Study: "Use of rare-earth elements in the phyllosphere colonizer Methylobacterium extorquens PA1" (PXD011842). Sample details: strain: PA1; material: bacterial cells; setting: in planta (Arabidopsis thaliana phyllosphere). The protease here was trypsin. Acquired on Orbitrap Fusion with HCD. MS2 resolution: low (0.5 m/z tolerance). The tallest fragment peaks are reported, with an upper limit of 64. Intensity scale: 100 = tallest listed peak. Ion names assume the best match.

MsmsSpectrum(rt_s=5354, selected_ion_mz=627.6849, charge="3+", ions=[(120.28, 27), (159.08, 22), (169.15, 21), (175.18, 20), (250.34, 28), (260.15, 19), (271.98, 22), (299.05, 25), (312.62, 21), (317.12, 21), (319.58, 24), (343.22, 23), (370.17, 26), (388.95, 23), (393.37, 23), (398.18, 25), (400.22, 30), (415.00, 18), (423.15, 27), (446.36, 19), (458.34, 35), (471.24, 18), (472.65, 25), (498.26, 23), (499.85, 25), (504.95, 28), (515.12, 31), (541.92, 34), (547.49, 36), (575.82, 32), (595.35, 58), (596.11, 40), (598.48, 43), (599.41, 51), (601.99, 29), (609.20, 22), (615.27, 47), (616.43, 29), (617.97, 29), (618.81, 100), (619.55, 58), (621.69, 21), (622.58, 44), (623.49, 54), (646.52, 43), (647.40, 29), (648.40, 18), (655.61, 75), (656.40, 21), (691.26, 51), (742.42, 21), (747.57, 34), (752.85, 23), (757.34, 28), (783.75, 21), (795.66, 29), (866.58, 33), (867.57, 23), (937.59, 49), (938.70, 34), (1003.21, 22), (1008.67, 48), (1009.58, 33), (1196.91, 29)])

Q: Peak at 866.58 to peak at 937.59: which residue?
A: It works out to 71.01, which fits alanine (A) (residue mass 71.04).

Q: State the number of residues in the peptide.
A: Its length is 20 residues.

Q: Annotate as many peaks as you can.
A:
| m/z | ion |
|---|---|
| 175.18 | y1 |
| 458.34 | y4 |
| 595.35 | y5 |
| 866.58 | y8 |
| 937.59 | y9 |
| 1008.67 | y10 |
| 504.95 | y10++ |
| 655.61 | y13++ |
| 691.26 | y14++ |
| 747.57 | y15++ |
| 159.08 | b2 |
| 317.12 | b4 |
| 742.42 | b9 |
| 472.65 | b11++ |
| 370.17 | b5-H2O |
| 621.69 | parent-H2O+++ |
| 867.57 | y8 13C |
| 938.70 | y9 13C |
| 1009.58 | y10 13C |

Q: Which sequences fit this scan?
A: TGSAALALGMAAASIHGLLR [99%]

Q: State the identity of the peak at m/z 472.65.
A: m/z 472.65 is b11++: the first 11 residues (TGSAALALGMA), charge 2+.